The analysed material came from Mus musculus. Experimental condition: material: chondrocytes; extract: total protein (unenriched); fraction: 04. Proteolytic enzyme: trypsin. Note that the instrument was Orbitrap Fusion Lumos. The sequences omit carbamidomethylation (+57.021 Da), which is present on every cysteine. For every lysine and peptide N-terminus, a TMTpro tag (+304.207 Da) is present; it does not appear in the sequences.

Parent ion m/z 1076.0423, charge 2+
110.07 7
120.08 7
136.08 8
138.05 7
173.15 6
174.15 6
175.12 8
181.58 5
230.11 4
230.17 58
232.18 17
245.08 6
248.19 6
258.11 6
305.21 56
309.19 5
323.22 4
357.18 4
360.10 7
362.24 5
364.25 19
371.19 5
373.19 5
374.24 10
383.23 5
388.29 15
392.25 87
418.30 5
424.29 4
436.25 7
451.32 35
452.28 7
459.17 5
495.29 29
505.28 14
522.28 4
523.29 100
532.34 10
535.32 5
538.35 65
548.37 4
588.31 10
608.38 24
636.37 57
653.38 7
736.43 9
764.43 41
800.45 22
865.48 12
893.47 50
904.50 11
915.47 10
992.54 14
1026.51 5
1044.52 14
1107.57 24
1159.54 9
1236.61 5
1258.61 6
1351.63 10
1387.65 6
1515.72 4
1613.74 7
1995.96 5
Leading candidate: SMIQEVDEDFDSK
ID confidence: near certain, 99%
Formula: C80[13C]14H149N17[15N]4O33S; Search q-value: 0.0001; Protein match: EF-hand domain-containing protein D2 (Efhd2, Q9D8Y0); Precursor neutral mass: 2150.070 Da; Residues the ladder does not order: none
Fragment annotation:
110.07 7 unknown
120.08 7 F immonium
136.08 8 unknown
138.05 7 unknown
173.15 6 unknown
174.15 6 unknown
175.12 8 unknown
181.58 5 unknown
230.11 4 int QE-CO
230.17 58 unknown
232.18 17 unknown
245.08 6 int DE
248.19 6 unknown
258.11 6 int QE
305.21 56 cleaved tag
309.19 5 unknown
323.22 4 unknown
357.18 4 int QEV
360.10 7 int DED
362.24 5 unknown
364.25 19 a1
371.19 5 int IQE
373.19 5 int MIQ
374.24 10 unknown
383.23 5 unknown
388.29 15 unknown
392.25 87 b1
418.30 5 unknown
424.29 4 unknown
436.25 7 unknown
451.32 35 y1
452.28 7 unknown
459.17 5 int VDED
495.29 29 a2
505.28 14 b2-H2O
522.28 4 unknown
523.29 100 b2
532.34 10 unknown
535.32 5 unknown
538.35 65 y2
548.37 4 unknown
588.31 10 unknown
608.38 24 a3
636.37 57 b3
653.38 7 y3
736.43 9 a4
764.43 41 b4
800.45 22 y4
865.48 12 a5
893.47 50 b5
904.50 11 unknown
915.47 10 y5
992.54 14 b6
1026.51 5 y6-H2O
1044.52 14 y6
1107.57 24 b7
1159.54 9 y7
1236.61 5 b8
1258.61 6 y8
1351.63 10 b9
1387.65 6 y9
1515.72 4 y10
1613.74 7 b11
1995.96 5 unknown